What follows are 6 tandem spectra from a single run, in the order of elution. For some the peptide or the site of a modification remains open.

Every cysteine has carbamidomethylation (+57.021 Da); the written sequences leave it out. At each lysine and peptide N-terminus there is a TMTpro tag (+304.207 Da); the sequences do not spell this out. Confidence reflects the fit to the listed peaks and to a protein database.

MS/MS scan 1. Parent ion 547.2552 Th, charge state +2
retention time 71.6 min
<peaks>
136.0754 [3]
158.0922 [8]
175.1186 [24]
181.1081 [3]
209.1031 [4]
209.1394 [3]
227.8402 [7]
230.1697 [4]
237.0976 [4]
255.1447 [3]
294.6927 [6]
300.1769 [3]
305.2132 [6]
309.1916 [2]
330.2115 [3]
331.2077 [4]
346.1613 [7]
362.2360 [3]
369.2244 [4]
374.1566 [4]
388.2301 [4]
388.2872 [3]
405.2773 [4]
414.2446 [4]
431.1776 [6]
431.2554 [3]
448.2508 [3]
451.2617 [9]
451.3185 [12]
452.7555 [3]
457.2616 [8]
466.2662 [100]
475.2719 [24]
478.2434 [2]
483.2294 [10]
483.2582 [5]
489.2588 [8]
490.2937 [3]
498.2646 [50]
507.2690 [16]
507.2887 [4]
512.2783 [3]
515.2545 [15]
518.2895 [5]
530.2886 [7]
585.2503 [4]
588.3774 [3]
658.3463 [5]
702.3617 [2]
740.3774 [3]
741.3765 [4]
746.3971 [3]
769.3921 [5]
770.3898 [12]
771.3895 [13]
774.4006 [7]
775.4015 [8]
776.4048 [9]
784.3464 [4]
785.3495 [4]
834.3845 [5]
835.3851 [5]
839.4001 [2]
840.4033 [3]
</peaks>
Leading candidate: GS[+79.9663]SM[+15.9949]GVR
Est. probability: 0.70
Alternative assignments: GSS[+79.9663]M[+15.9949]GVR, probability 0.25
Localization is not certain.
Peak labels (first sequence):
| m/z | ion |
|---|---|
| 498.2646 | prec-H3PO4^2 |
| 175.1186 | y1 |
| 515.2545 | prec-CH4SO^2 |
| 158.0922 | y1-NH3 |
| 305.2132 | intact tag |
| 518.2895 | b3-H3PO4 |
| 331.2077 | y3 |
| 414.2446 | y4-CH4SO |
| 362.2360 | b1 |
| 431.2554 | b2-H3PO4 |
| 478.2434 | y4 |

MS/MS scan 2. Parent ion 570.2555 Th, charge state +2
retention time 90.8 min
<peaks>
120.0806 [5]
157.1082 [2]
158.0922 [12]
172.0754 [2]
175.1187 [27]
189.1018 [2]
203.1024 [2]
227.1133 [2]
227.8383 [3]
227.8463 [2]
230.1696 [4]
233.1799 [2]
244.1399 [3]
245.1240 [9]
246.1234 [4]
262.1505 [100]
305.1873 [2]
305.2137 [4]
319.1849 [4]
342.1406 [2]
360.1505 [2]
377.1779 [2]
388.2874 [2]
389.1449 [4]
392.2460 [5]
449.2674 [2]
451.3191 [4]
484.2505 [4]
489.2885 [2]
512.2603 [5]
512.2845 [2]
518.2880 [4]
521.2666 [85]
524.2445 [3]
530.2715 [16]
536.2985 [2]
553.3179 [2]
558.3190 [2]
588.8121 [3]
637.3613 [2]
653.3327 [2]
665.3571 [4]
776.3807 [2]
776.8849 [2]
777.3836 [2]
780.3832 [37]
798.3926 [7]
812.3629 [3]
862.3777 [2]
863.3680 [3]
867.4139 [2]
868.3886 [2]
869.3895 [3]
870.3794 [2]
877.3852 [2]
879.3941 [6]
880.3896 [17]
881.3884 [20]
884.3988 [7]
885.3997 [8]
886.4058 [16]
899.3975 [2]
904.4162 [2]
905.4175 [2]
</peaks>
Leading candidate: SGS[+79.9663]FDSR
Est. probability: 0.99
Peak labels:
| m/z | ion |
|---|---|
| 262.1505 | y2 |
| 521.2666 | prec-H3PO4^2 |
| 780.3832 | b5-H3PO4 |
| 175.1187 | y1 |
| 158.0922 | y1-NH3 |
| 245.1240 | y2-NH3 |
| 392.2460 | b1 |
| 120.0806 | immonium F |
| 518.2880 | b3-H3PO4 |
| 305.2137 | intact tag |
| 665.3571 | b4-H3PO4 |
| 244.1399 | y2-H2O |
| 524.2445 | y4 |
| 449.2674 | b2 |
| 360.1505 | y3-NH3 |
| 157.1082 | y1-H2O |
| 377.1779 | y3 |
| 867.4139 | b6-H3PO4 |

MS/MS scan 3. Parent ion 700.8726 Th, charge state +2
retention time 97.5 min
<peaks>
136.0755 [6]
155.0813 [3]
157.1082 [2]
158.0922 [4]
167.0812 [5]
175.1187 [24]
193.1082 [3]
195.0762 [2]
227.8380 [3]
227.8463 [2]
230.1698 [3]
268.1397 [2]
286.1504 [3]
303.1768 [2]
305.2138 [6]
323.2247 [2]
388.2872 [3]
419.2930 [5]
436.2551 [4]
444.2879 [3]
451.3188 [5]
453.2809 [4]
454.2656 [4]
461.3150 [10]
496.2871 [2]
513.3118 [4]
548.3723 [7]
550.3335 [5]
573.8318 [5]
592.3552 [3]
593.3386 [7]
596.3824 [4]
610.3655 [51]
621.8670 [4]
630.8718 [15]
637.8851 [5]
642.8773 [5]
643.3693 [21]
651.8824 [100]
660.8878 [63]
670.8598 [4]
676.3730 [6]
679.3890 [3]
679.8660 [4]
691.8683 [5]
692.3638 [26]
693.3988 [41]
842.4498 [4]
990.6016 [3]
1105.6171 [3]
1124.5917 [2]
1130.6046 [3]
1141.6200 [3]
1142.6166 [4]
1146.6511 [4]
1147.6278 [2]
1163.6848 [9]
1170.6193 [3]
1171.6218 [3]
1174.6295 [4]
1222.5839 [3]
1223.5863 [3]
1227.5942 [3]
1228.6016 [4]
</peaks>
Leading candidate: RYS[+79.9663]PPIQR
Est. probability: 0.99
Peak labels:
| m/z | ion |
|---|---|
| 651.8824 | prec-H3PO4^2 |
| 610.3655 | y5 |
| 693.3988 | b3-H3PO4 |
| 692.3638 | prec-NH3^2 |
| 175.1187 | y1 |
| 461.3150 | b1 |
| 593.3386 | y5-NH3 |
| 305.2138 | intact tag |
| 136.0755 | immonium Y |
| 691.8683 | prec-H2O^2 |
| 596.3824 | a2 |
| 842.4498 | y7-H3PO4 |
| 513.3118 | y4 |
| 436.2551 | PPIQ internal |
| 158.0922 | y1-NH3 |
| 286.1504 | y2-NH3 |
| 679.3890 | y6-H3PO4 |
| 157.1082 | y1-H2O |
| 303.1768 | y2 |
| 496.2871 | y4-NH3 |

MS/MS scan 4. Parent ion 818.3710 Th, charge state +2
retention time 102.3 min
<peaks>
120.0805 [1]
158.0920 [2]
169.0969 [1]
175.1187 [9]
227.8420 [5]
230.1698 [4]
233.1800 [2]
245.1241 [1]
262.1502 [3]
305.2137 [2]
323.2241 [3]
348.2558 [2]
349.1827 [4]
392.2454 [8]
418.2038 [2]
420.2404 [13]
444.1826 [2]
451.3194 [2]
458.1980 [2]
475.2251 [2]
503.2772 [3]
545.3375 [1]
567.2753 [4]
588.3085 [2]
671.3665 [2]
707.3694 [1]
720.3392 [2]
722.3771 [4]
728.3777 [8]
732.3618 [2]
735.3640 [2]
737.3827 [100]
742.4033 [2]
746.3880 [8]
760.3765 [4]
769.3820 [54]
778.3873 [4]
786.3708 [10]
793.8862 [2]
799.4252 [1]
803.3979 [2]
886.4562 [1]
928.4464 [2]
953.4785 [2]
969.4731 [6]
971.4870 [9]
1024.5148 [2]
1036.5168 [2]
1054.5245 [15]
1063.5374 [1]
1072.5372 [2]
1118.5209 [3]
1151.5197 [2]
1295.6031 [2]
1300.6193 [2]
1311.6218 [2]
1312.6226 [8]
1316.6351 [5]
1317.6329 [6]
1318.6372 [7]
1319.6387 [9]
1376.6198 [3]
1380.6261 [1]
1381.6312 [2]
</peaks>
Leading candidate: DM[+15.9949]PAAGSLGS[+79.9663]SSR
Est. probability: 0.95
Alternative assignments: DM[+15.9949]PAAGSLGSS[+79.9663]SR, probability 0.05
Localization is not certain.
Peak labels (first sequence):
| m/z | ion |
|---|---|
| 769.3820 | prec-H3PO4^2 |
| 420.2404 | b1 |
| 786.3708 | prec-CH4SO^2 |
| 971.4870 | y11-H3PO4 |
| 175.1187 | y1 |
| 392.2454 | a1 |
| 349.1827 | y3 |
| 567.2753 | b2 |
| 1118.5209 | y12-H3PO4 |
| 503.2772 | b2-CH4SO |
| 262.1502 | y2 |
| 671.3665 | b4-CH4SO |
| 305.2137 | intact tag |
| 732.3618 | y8-H3PO4 |
| 803.3979 | y9-H3PO4 |
| 475.2251 | y5-H3PO4 |
| 158.0920 | y1-NH3 |
| 742.4033 | b5-CH4SO |
| 588.3085 | y6-H3PO4 |
| 735.3640 | b4 |
| 418.2038 | y4-H3PO4 |
| 245.1241 | y2-NH3 |
| 707.3694 | a4 |
| 1063.5374 | b8 |
| 799.4252 | b6-CH4SO |
| 886.4562 | b7-CH4SO |

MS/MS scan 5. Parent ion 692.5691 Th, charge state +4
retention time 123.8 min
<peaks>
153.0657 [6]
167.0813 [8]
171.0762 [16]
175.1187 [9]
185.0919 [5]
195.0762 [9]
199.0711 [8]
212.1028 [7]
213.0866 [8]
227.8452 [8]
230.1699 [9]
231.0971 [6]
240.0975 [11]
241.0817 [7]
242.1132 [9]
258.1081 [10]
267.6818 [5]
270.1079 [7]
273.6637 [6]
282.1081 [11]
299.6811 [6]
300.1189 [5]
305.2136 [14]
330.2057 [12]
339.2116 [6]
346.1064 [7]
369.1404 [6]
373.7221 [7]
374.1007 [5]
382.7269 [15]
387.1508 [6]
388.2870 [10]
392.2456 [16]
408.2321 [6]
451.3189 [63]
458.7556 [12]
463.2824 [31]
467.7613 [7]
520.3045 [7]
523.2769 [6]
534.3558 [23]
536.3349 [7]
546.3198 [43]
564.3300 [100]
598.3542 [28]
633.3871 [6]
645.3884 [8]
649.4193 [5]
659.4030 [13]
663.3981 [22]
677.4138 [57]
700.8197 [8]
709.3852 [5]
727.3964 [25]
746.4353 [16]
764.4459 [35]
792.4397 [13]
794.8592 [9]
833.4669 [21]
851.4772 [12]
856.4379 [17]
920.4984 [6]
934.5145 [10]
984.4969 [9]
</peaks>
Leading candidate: SATLSSTESTAS[+79.9663]EM[+15.9949]QEEM[+15.9949]K
Est. probability: 0.45
Alternative assignments: SATLSST[+79.9663]ESTASEM[+15.9949]QEEM[+15.9949]K, probability 0.20; SATLSSTES[+79.9663]TASEM[+15.9949]QEEM[+15.9949]K, probability 0.15; SATLSSTEST[+79.9663]ASEM[+15.9949]QEEM[+15.9949]K, probability 0.15
Localization is not certain.
Peak labels (first sequence):
| m/z | ion |
|---|---|
| 564.3300 | b3 |
| 451.3189 | y1 |
| 677.4138 | b4 |
| 546.3198 | b3-H2O |
| 764.4459 | b5 |
| 463.2824 | b2 |
| 598.3542 | y2 |
| 727.3964 | y3 |
| 534.3558 | y2-CH4SO |
| 663.3981 | y3-CH4SO |
| 833.4669 | b6-H2O |
| 856.4379 | y4 |
| 746.4353 | b5-H2O |
| 392.2456 | b1 |
| 305.2136 | intact tag |
| 792.4397 | y4-CH4SO |
| 659.4030 | b4-H2O |
| 851.4772 | b6 |
| 240.0975 | QE-H2O internal |
| 258.1081 | QE internal |
| 934.5145 | b7-H2O |
| 794.8592 | y11-H3PO4^2 |
| 984.4969 | y5 |
| 700.8197 | y9-H3PO4^2 |
| 213.0866 | TE-H2O internal |
| 536.3349 | a3 |
| 299.6811 | y2^2 |
| 369.1404 | QEE-H2O internal |
| 231.0971 | TE internal |
| 920.4984 | y5-CH4SO |
| 387.1508 | QEE internal |
| 649.4193 | a4 |
| 267.6818 | y2-CH4SO^2 |
| 709.3852 | y3-H2O |

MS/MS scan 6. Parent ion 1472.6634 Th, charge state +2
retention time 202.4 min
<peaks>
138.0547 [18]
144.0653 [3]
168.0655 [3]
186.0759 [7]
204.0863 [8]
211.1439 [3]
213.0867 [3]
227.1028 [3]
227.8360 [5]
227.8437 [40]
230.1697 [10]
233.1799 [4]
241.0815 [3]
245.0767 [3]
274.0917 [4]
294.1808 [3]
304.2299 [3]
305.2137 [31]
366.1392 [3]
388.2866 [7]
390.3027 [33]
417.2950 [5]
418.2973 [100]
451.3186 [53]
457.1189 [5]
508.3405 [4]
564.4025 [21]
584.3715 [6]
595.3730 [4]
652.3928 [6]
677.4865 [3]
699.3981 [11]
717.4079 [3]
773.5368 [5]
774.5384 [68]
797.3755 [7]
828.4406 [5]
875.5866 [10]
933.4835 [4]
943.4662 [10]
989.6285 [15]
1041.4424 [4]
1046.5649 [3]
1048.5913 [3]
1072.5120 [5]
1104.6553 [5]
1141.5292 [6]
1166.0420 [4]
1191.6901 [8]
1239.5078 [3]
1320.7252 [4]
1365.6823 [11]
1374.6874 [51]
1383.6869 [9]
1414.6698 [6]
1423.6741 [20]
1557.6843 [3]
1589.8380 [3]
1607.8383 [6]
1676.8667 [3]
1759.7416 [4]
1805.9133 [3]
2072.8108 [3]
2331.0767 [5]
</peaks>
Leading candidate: LPS[+79.9663]DEDES[+79.9663]GTEESDNTPLLK
Est. probability: 0.98
Peak labels:
| m/z | ion |
|---|---|
| 418.2973 | b1 |
| 774.5384 | y4 |
| 451.3186 | y1 |
| 390.3027 | a1 |
| 305.2137 | intact tag |
| 564.4025 | y2 |
| 1423.6741 | prec-H3PO4^2 |
| 989.6285 | y6 |
| 699.3981 | b4-H3PO4 |
| 875.5866 | y5 |
| 943.4662 | b6-H3PO4 |
| 1191.6901 | y8 |
| 797.3755 | b4 |
| 584.3715 | b3-H3PO4 |
| 1607.8383 | y12 |
| 828.4406 | b5-H3PO4 |
| 1104.6553 | y7 |
| 1072.5120 | b7-H3PO4 |
| 1041.4424 | b6 |
| 1320.7252 | y9 |
| 1805.9133 | y14-H3PO4 |
| 1239.5078 | b8-H3PO4 |
| 2072.8108 | b16-H3PO4 |
| 245.0767 | DE internal |
| 677.4865 | y3 |
| 211.1439 | PL internal |
| 1589.8380 | y12-H2O |
| 1676.8667 | y13-H3PO4 |

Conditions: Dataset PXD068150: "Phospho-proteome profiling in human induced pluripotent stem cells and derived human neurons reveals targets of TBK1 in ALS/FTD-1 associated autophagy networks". The material is from Homo sapiens. The sample was digested using trypsin. Peptide fragmentation: HCD.